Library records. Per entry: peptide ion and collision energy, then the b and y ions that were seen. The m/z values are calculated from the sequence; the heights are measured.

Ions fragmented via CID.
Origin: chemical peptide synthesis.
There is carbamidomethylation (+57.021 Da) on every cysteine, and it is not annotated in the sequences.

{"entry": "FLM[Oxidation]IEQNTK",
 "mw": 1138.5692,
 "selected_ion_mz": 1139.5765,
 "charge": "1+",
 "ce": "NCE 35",
 "productMz": [362.203, 408.195, 490.262, 521.279, 619.305, 650.322, 732.389, 778.380, 879.424, 892.423, 992.508, 993.471],
 "RelativeIntensity": [125, 344, 729, 156, 1000, 406, 615, 708, 625, 500, 333, 917],
 "label": ["y3", "b3", "y4", "b4", "y5", "b5", "y6", "b6", "y7", "b7", "y8", "b8"]}

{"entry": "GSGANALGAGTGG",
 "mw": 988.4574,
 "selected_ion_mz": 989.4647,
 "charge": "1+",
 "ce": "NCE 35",
 "productMz": [291.130, 362.167, 419.188, 458.199, 532.273, 571.283, 603.310, 628.305, 699.342, 717.353, 756.363, 788.390, 845.411, 857.411, 914.433, 932.443],
 "RelativeIntensity": [36, 36, 200, 36, 600, 455, 291, 236, 1000, 236, 345, 18, 218, 1000, 764, 18],
 "label": ["y4", "y5", "y6", "b6", "y7", "b7", "y8", "b8", "b9", "y9", "b10", "y10", "y11", "b11", "b12", "y12"]}

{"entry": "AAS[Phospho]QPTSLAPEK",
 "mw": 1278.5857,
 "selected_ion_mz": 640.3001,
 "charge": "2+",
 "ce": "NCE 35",
 "productMz": [276.155, 310.080, 373.208, 421.735, 438.138, 444.245, 485.764, 535.191, 557.329, 569.263, 604.782, 644.361, 745.409, 836.355, 842.462, 907.392, 970.520, 1004.445, 1133.487, 1137.519],
 "RelativeIntensity": [20, 30, 700, 70, 90, 410, 10, 10, 90, 70, 30, 10, 40, 30, 1000, 100, 50, 10, 30, 10],
 "label": ["y2", "b3", "y3", "y8++", "b4", "y4", "y9++", "b5", "y5", "y10++", "y11++", "y6", "y7", "b8", "y8", "b9", "y9", "b10", "b11", "y10"]}

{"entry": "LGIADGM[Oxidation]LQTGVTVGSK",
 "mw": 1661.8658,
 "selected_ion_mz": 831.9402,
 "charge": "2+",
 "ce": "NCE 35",
 "productMz": [284.197, 291.166, 355.234, 390.235, 470.261, 491.282, 527.282, 590.351, 597.313, 647.372, 654.827, 674.318, 690.345, 746.887, 748.420, 775.398, 787.402, 876.479, 915.460, 989.563, 1016.508, 1073.530, 1136.598, 1172.598, 1193.620, 1273.646, 1308.646, 1372.714, 1379.683, 1516.768],
 "RelativeIntensity": [83, 500, 167, 250, 417, 833, 167, 167, 83, 750, 333, 250, 667, 333, 917, 333, 583, 750, 333, 750, 167, 83, 250, 417, 1000, 83, 667, 333, 250, 83],
 "label": ["b3", "y3", "b4", "y4", "b5", "y5", "b6", "y6", "y12++", "y7", "y13++", "b7", "y14++", "y15++", "y8", "y16++", "b8", "y9", "b9", "y10", "b10", "b11", "y11", "b12", "y12", "b13", "y13", "b14", "y14", "b16"]}

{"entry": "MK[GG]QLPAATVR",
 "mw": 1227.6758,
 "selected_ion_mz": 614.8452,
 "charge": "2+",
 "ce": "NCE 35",
 "productMz": [175.119, 274.187, 356.694, 374.186, 375.235, 428.256, 446.272, 502.244, 517.309, 549.325, 712.381, 727.446, 783.418, 854.455, 855.505, 955.503, 1054.571],
 "RelativeIntensity": [30, 40, 50, 270, 120, 30, 60, 270, 50, 220, 20, 440, 30, 60, 1000, 30, 40],
 "label": ["y1", "y2", "b5++", "b2", "y3", "y8++", "y4", "b3", "y5", "y9++", "b5", "y7", "b6", "b7", "y8", "b8", "b9"]}

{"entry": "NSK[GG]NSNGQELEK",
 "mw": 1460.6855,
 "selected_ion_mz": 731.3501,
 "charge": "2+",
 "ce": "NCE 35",
 "productMz": [276.155, 352.185, 380.173, 389.239, 409.206, 444.220, 472.713, 509.744, 518.282, 537.234, 558.263, 630.813, 645.295, 646.341, 658.297, 674.329, 703.362, 759.338, 816.359, 817.405, 904.437, 944.418, 1018.480, 1073.461, 1186.545, 1315.587],
 "RelativeIntensity": [90, 20, 10, 140, 60, 220, 70, 30, 160, 20, 130, 680, 110, 130, 110, 1000, 480, 70, 30, 200, 340, 120, 490, 90, 90, 110],
 "label": ["y2", "y6++", "b6++", "y3", "y7++", "b3", "b8++", "y9++", "y4", "b9++", "b4", "y10++", "b5", "y5", "b11++", "y11++", "y6", "b6", "b7", "y7", "y8", "b8", "y9", "b9", "b10", "b11"]}

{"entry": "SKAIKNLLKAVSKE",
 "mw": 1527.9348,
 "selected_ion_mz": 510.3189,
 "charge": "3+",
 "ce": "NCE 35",
 "productMz": [148.060, 200.631, 216.134, 231.632, 276.155, 287.171, 321.700, 331.198, 363.187, 378.242, 387.740, 400.255, 434.784, 444.282, 462.256, 498.832, 501.303, 528.350, 533.293, 534.350, 565.351, 583.885, 621.893, 627.401, 642.393, 657.411, 661.388, 691.448, 721.459, 755.477, 774.472, 868.561, 887.556, 1001.599, 1166.762],
 "RelativeIntensity": [22, 44, 176, 22, 77, 44, 22, 66, 77, 22, 55, 99, 55, 198, 88, 341, 417, 55, 209, 132, 231, 198, 187, 165, 33, 1000, 297, 472, 99, 44, 242, 121, 22, 33, 11],
 "label": ["y1", "b4++", "b2", "y4++", "y2", "b3", "b6++", "y6++", "y3", "b7++", "y7++", "b4", "b8++", "y8++", "y4", "b9++", "y9++", "b5", "y5", "b10++", "y10++", "b11++", "y11++", "b12++", "b6", "y12++", "y6", "b13++", "y13++", "b7", "y7", "b8", "y8", "y9", "b11"]}